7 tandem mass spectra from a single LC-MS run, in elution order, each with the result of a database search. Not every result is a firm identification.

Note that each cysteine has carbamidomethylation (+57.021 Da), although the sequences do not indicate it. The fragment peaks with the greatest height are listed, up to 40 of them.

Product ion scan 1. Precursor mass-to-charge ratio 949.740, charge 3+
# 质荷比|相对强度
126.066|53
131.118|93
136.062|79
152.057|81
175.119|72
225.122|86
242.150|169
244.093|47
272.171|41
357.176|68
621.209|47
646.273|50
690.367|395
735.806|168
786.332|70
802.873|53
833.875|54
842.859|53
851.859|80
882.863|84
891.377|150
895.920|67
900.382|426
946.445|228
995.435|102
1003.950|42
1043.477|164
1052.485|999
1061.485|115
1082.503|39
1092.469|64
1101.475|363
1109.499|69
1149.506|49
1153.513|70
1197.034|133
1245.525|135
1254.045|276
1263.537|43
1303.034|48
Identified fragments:
| m/z | ion |
|---|---|
| 175.119 | y1 +R |
| 272.171 | y2 +P |
| 690.367 | y6 |
| 995.435 | y18^2+ |
| 1101.475 | y20^2+ +PD |
| 242.150 | b2 +LQ |
| 357.176 | b3 +D |
| 646.273 | b6 +SSD |
| 895.920 | y17-H3PO4^2+ |
| 946.445 | y18-H3PO4^2+ |
| 1052.485 | y20-H3PO4^2+ |
| 1092.469 | y20-H2O^2+ |
| 1153.513 | y22-H3PO4^2+ |
| 1197.034 | y23-H3PO4^2+ |
| 225.122 | b2-NH3 |
| 244.093 | int QD |
Peptide call: LQDSSDPDTGSEEEGSSRLS(ph)PPHSPR
P(correct): 0.60
Not ruled out: LQDSSDPDTGSEEEGSS(ph)RLSPPHSPR, probability 0.10; LQDSSDPDTGS(ph)EEEGSSRLSPPHSPR, probability 0.10; LQDSSDPDTGSEEEGS(ph)SRLSPPHSPR, probability 0.10
The site of the modification is ambiguous.
Taxon: Homo sapiens

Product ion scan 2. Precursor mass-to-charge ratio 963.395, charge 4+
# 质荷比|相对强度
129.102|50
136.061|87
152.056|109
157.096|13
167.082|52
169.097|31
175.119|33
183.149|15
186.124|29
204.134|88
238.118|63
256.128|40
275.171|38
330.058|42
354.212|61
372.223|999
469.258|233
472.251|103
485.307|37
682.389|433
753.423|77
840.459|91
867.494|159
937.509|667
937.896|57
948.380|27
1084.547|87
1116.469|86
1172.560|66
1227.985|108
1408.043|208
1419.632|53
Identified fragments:
| m/z | ion |
|---|---|
| 175.119 | y1 +R |
| 472.251 | y4 +PAE |
| 682.389 | y6 +PL |
| 753.423 | y7 +A |
| 840.459 | y8 +S |
| 937.509 | y9 +P |
| 469.258 | y9^2+ |
| 948.380 | b9 |
| 1116.469 | b11 +PA |
| 937.896 | b17^2+ |
| 169.097 | int PA |
| 238.118 | int APS-H2O |
| 256.128 | int APS |
Peptide call: GDNPNSHPEPAPSCEREPS(ph)GDENCAEPSAPLPAER
P(correct): 0.60
Not ruled out: GDNPNSHPEPAPS(ph)CEREPSGDENCAEPSAPLPAER, probability 0.25
The site of the modification is ambiguous.
Taxon: Homo sapiens

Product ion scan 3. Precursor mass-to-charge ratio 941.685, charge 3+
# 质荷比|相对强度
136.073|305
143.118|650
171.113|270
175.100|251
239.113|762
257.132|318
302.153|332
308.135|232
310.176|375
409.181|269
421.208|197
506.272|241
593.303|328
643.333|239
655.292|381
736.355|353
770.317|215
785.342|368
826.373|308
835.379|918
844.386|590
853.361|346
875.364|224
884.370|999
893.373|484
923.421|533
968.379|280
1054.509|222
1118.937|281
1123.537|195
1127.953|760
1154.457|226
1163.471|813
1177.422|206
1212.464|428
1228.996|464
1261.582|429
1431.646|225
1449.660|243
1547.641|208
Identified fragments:
| m/z | ion |
|---|---|
| 310.176 | y2 +YK |
| 655.292 | y5 +TDE |
| 770.317 | y6 +D |
| 171.113 | b2 +GL |
| 302.153 | b3 +M |
| 643.333 | b7 |
| 1054.509 | b11 |
| 421.208 | y3-H2O |
| 853.361 | y7-H3PO4 |
| 968.379 | y8-H3PO4 |
| 143.118 | a2 |
| 136.073 | imm(Y) |
Peptide call: GLMAGGRPEGQYS(ph)EDEDT(ph)DTDEYK
P(correct): 0.50
Not ruled out: GLMAGGRPEGQY(ph)SEDEDT(ph)DTDEYK, probability 0.30; GLMAGGRPEGQY(ph)S(ph)EDEDTDTDEYK, probability 0.10
The site of the modification is ambiguous.
Taxon: Homo sapiens

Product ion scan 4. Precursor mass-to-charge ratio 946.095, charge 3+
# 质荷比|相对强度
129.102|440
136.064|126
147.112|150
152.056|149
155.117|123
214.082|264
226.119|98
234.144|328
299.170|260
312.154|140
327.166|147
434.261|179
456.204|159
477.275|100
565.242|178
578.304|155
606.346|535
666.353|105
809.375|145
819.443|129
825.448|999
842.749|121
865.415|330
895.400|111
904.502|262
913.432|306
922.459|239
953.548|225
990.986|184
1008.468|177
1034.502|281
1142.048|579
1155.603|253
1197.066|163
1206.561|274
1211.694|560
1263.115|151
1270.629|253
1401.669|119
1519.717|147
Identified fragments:
| m/z | ion |
|---|---|
| 147.112 | y1 +K |
| 234.144 | y2 +S |
| 434.261 | y4 +SL |
| 825.448 | y7 +PFF |
| 953.548 | y8 +K |
| 477.275 | y8^2+ |
| 1155.603 | y10 +SD |
| 578.304 | y10^2+ |
| 1270.629 | y11 +D |
| 1401.669 | y12 +M |
| 809.375 | y14^2+ +SE |
| 922.459 | y16^2+ +LL |
| 990.986 | y17^2+ +H |
| 1034.502 | y18^2+ +S |
| 1142.048 | y20^2+ +SQ |
| 1206.561 | y21^2+ +E |
| 1263.115 | y22^2+ +L |
| 129.102 | y1-H2O |
| 214.082 | b3-H3PO4 |
| 327.166 | b4-H3PO4 |
| 456.204 | b5-H3PO4 |
| 1008.468 | b10-H3PO4 |
| 913.432 | p-H3PO4^3+ |
Peptide call: SGS(ph)LESQSHLLSEMDSDKPFFSLSK
P(correct): 0.70
Not ruled out: S(ph)GSLESQSHLLSEMDSDKPFFSLSK, probability 0.25
The site of the modification is ambiguous.
Taxon: Homo sapiens

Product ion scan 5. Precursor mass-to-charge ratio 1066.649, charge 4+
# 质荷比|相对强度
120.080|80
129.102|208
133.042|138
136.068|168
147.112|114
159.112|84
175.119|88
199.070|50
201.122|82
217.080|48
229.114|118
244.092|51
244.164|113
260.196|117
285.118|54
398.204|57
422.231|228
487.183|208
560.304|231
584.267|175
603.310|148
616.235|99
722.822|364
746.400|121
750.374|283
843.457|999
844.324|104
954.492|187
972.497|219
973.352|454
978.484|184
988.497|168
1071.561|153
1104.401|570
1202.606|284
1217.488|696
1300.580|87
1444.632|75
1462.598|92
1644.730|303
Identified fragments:
| m/z | ion |
|---|---|
| 147.112 | y1 +K |
| 260.196 | y2 +L |
| 560.304 | y5 +NAD |
| 746.400 | y7 +SV |
| 843.457 | y8 +P |
| 422.231 | y8^2+ |
| 972.497 | y9 +E |
| 1071.561 | y10 +V |
| 616.235 | b5 |
| 844.324 | b7 +NN |
| 973.352 | b8 +E |
| 487.183 | b8^2+ |
| 1104.401 | b9 +M |
| 1217.488 | b10 +I |
| 129.102 | y1-H2O |
| 954.492 | y9-H2O |
| 199.070 | int SE-H2O |
| 217.080 | int SE |
| 244.092 | int NE |
| 398.204 | int PSVN |
| 584.267 | int PSVNAD |
| 120.080 | imm(F) |
| 133.042 | imm(C(cam)) |
Peptide call: HFSEDNNEMIPMECDS(ph)FCS(ph)DQNESEVEPSVNADLK
P(correct): 0.30
Not ruled out: HFSEDNNEMIPMECDS(ph)FCSDQNES(ph)EVEPSVNADLK, probability 0.30; HFSEDNNEMIPMECDSFCS(ph)DQNES(ph)EVEPSVNADLK, probability 0.25
The site of the modification is ambiguous.
Taxon: Homo sapiens

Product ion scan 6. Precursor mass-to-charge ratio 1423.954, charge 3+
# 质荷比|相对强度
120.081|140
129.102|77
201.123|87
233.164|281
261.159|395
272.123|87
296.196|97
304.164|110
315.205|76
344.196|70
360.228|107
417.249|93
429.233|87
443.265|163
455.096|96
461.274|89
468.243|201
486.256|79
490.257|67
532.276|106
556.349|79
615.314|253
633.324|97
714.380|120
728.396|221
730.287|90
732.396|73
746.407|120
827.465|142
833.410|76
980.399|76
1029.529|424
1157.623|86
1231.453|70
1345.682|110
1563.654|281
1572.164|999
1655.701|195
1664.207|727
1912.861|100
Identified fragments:
| m/z | ion |
|---|---|
| 490.257 | y5 |
| 833.410 | y8 +NQT |
| 1029.529 | y10 +PV |
| 1157.623 | y11 +K |
| 1345.682 | y13 +GM |
| 1912.861 | y17 |
| 261.159 | b2 +FI |
| 360.228 | b3 +V |
| 461.274 | b4 +T |
| 746.407 | b7 +LDG |
| 129.102 | y1-H2O |
| 1664.207 | y30-H3PO4^2+ |
| 443.265 | b4-H2O |
| 556.349 | b5-H2O |
| 728.396 | b7-H2O |
| 827.465 | b8-H2O |
| 1572.164 | b28-H3PO4^2+ |
| 233.164 | a2 |
| 201.123 | int VT |
| 272.123 | int DGV |
| 429.233 | int VTLD |
| 120.081 | imm(F) |
Peptide call: FIVTLDGVPSPPGYMS(ph)DQEEDMCFEGMKPVNQTAASNK
P(correct): 0.65
Not ruled out: FIVTLDGVPS(ph)PPGYMSDQEEDMCFEGMKPVNQTAASNK, probability 0.20
The site of the modification is ambiguous.
Taxon: Homo sapiens

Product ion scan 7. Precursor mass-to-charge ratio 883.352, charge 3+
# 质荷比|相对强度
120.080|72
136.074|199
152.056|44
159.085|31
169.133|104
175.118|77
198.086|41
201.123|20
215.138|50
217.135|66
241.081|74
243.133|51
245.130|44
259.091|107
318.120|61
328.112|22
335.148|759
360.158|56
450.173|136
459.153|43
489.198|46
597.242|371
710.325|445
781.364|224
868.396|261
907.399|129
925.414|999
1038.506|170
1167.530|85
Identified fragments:
| m/z | ion |
|---|---|
| 175.118 | y1 +R |
| 335.148 | y2 +C |
| 450.173 | y3 +D |
| 597.242 | y4 +F |
| 710.325 | y5 +L |
| 781.364 | y6 +A |
| 868.396 | y7 +S |
| 925.414 | y8 +G |
| 1038.506 | y9 +I |
| 1167.530 | y10 +E |
| 245.130 | b2 +LM |
| 360.158 | b3 +D |
| 489.198 | b4 +E |
| 318.120 | y2-NH3 |
| 907.399 | y8-H2O |
| 217.135 | a2 |
| 215.138 | int EI-CO |
| 241.081 | int EE-H2O |
| 243.133 | int EI |
| 259.091 | int EE |
| 120.080 | imm(F) |
| 136.074 | imm(Y) |
Peptide call: LMDETTS(ph)ESDYEEIGSALFDCR
P(correct): 0.35
Not ruled out: LMDETTSES(ph)DYEEIGSALFDCR, probability 0.30; LMDETT(ph)SESDYEEIGSALFDCR, probability 0.15; LMDET(ph)TSESDYEEIGSALFDCR, probability 0.10
The site of the modification is ambiguous.
Taxon: Homo sapiens

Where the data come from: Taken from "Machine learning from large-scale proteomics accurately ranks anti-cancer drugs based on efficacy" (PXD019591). Species: Homo sapiens. Conditions of this sample: material: cancer cell line. Protein digestion was performed with trypsin. Acquired on Q Exactive Plus.